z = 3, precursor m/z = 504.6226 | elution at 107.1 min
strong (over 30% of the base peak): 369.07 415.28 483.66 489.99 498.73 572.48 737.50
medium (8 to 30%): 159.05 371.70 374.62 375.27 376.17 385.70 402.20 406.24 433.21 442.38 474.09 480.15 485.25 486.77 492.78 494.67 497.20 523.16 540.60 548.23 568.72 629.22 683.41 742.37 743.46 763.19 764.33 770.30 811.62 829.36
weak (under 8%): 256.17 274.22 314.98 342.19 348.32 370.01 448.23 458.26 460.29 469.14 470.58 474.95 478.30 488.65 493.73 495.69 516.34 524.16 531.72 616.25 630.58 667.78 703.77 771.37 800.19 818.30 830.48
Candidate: [TMT6plex]-QSALISWQPPR
Estimated probability: 99%
Other candidates: none
Modified residues: a TMT 6/10/11-plex tag on the N-terminus
Chemical formula: C66[13C]4H111N18[15N]O18
Calculated monoisotopic mass: 1510.8459 Da
Precursor mass error: +0.0 ppm
Intensity explained: 39%
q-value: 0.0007
Measured neutral mass: 1510.846 Da
Matched peaks: W immonium at 159.05; y5++ at 342.19; y3 at 369.07; y3 isotope at 370.01; b5++ at 371.70; y6++ at 385.70; b6-H2O++ at 406.24; b6++ at 415.28; y7++ at 442.38; y4-NH3 at 480.15; y4 at 497.20; b3 at 516.34; y10-H2O++ at 568.72; b8++ at 572.48; b4 at 629.22; y5 at 683.41; b5 at 742.37; b5 isotope at 743.46; y6 at 770.30; y6 isotope at 771.37; b6 at 829.36; b6 isotope at 830.48

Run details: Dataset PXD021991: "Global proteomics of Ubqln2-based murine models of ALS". The study's record names Homo sapiens and Mus musculus. Sample conditions: material: hippocampus; tmt channels: Ubqln2 knockout and wild type littermates mixed; method: TMT10-plex SPS-MS3, Orbitrap Fusion; fraction: 12. The protein sample was treated with trypsin for digestion. The fragments were produced by CID. MS2 resolution: low (0.5 m/z tolerance).